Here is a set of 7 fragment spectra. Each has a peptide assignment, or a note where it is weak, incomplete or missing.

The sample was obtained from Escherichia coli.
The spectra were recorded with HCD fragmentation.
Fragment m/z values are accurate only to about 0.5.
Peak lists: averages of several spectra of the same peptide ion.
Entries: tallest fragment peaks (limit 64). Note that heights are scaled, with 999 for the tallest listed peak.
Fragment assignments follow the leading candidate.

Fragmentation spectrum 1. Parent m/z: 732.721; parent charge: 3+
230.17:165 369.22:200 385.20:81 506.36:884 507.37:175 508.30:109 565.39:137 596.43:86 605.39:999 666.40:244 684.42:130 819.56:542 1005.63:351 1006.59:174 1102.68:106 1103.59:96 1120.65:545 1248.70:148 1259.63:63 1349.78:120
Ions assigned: 369.22 b4-H2O; 596.43 b11^2+; 666.40 b7-H2O or y13-H2O^2+; 684.42 b7; 819.56 y8; 1005.63 y10; 1006.59 y10 M+1; 1102.68 y11-H2O; 1120.65 y11; 1248.70 y12 or b12; 1349.78 y13
Ranked matches:
#1 TTPSIIAYTQDGETL[Label:13C(6)]VGQPAK (confidence 0.90)
Elemental formula: C90[13C]6H156N24O34

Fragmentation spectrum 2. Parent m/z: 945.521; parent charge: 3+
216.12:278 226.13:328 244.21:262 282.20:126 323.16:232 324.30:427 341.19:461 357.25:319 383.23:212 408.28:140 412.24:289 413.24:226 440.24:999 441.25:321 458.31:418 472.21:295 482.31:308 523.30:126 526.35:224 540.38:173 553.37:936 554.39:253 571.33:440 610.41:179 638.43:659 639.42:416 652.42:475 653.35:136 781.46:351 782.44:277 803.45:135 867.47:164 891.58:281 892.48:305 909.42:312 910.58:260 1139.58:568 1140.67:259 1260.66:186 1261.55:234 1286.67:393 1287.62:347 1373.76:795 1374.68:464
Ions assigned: 216.12 a3; 226.13 b3-H2O; 244.21 b3; 440.24 b5-H2O; 441.25 b5-H2O M+1; 458.31 b5; 482.31 y4; 553.37 y5; 554.39 y5 M+1; 571.33 b6; 652.42 y6; 653.35 y6 M+1; 781.46 y7 or b8; 891.58 y8-H2O; 892.48 y8-NH3; 909.42 y8; 1139.58 y10; 1140.67 y10 M+1; 1286.67 y11; 1287.62 y11 M+1; 1373.76 y12; 1374.68 y12 M+1
Ranked matches:
#1 SGVTILPLLSQVPGVSFTEQEVADL[Label:13C(6)]TK (confidence 0.90)
Elemental formula: C121[13C]6H210N30O42

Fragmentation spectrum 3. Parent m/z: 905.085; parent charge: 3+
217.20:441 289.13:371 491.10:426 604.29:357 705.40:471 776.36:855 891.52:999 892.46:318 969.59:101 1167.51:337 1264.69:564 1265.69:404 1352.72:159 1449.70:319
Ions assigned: 217.20 b2; 289.13 y2; 491.10 y4; 604.29 y5; 705.40 y6; 776.36 y7; 891.52 y8; 892.46 y8 M+1; 969.59 b18^2+; 1167.51 y10; 1264.69 y11; 1265.69 y11 M+1; 1449.70 b14
Ranked matches:
#1 SEAALDFTHTMTGSPYIDATISDNR (confidence 0.90)
Elemental formula: C115H177N31O43S

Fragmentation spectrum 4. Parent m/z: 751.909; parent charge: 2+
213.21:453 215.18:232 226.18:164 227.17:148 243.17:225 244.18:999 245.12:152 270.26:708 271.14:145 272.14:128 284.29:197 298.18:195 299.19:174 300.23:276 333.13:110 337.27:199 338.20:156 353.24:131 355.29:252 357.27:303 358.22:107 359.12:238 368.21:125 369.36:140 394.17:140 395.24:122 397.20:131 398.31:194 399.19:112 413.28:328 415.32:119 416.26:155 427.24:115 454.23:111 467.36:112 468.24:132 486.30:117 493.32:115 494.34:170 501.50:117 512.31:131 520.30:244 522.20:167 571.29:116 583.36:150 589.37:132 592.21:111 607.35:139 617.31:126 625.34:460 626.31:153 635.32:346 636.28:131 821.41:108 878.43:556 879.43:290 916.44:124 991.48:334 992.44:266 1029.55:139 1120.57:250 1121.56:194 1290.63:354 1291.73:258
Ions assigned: 213.21 b2; 226.18 y2-H2O; 244.18 y2; 270.26 b3; 355.29 a4; 357.27 y3; 358.22 y3 M+1; 494.34 b5-H2O; 512.31 b5; 520.30 y4; 607.35 b6-H2O; 617.31 y5-H2O or y11^2+; 625.34 b6; 626.31 b6 M+1; 635.32 y5; 636.28 y5 M+1; 821.41 y7; 878.43 y8; 879.43 y8 M+1; 991.48 y9; 992.44 y9 M+1; 1120.57 y10; 1121.56 y10 M+1; 1290.63 y12; 1291.73 y12 M+1
Ranked matches:
#1 IVGLEIGADDYIPK (confidence 0.55)
#2 VLGLELGADDYLPK (confidence 0.35)

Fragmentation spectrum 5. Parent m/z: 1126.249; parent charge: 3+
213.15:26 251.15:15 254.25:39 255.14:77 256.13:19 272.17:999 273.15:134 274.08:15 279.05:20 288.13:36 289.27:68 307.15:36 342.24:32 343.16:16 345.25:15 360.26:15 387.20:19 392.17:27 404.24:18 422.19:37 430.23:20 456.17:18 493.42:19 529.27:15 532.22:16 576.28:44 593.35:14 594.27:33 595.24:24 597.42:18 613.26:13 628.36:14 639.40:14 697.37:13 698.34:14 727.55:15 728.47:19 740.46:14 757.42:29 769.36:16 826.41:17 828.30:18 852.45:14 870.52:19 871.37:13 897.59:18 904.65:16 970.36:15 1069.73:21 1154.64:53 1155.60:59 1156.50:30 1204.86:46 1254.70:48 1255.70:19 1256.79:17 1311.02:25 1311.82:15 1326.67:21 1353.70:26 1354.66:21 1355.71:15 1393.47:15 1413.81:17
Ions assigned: 254.25 y2-H2O; 255.14 y2-NH3; 272.17 y2; 288.13 b3; 307.15 y5^2+; 1154.64 y11; 1204.86 y23^2+; 1326.67 y13
Ranked matches:
#1 TADGKDYL[Label:13C(6)]VVATTRPETLLGDTGVAVNPEDPR (confidence 0.90)
Elemental formula: C139[13C]6H236N40O52

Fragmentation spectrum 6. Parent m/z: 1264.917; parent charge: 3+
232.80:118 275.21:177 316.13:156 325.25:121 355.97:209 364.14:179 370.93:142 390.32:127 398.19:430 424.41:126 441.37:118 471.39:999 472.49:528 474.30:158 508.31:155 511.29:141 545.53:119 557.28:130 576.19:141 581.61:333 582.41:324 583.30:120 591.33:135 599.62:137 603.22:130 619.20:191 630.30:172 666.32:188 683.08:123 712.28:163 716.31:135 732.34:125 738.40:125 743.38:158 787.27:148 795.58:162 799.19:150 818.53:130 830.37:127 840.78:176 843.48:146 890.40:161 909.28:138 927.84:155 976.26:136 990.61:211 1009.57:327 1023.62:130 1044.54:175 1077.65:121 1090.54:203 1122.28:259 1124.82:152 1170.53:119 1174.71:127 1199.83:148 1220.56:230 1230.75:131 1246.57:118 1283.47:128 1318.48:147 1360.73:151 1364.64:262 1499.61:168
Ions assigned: 275.21 y3; 398.19 b3; 471.39 y5; 738.40 y13^2+; 843.48 y8; 990.61 y9; 1360.73 y12
Ranked matches:
#1 YSM[Oxidation]PVPM[Oxidation]MNIIN[Deamidated]GGEHADNNVDIQEFMIQPVGAK (confidence 0.40)
#2 YSM[Oxidation]PVPMM[Oxidation]N[Deamidated]IINGGEHADNNVDIQEFMIQPVGAK (confidence 0.10)
#3 YSM[Oxidation]PVPM[Oxidation]MN[Deamidated]IINGGEHADNNVDIQEFMIQPVGAK (confidence 0.10)
#4 YSM[Oxidation]PVPM[Oxidation]MNIINGGEHADNN[Deamidated]VDIQEFMIQPVGAK (confidence 0.10)

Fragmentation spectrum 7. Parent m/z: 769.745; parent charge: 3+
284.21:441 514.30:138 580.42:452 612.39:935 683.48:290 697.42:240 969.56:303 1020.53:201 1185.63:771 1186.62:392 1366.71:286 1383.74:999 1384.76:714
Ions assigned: 284.21 b3; 580.42 y5; 612.39 b6 or b12^2+; 683.48 y12-H2O^2+; 697.42 a7; 969.56 y8; 1185.63 y10; 1186.62 y10 M+1; 1366.71 y12-NH3; 1383.74 y12; 1384.76 y12 M+1
Ranked matches:
#1 VLAEQALAQPTTDELM[Oxidation]TL[Label:13C(6)]VNK (confidence 0.90)
Elemental formula: C93[13C]6H169N25O35S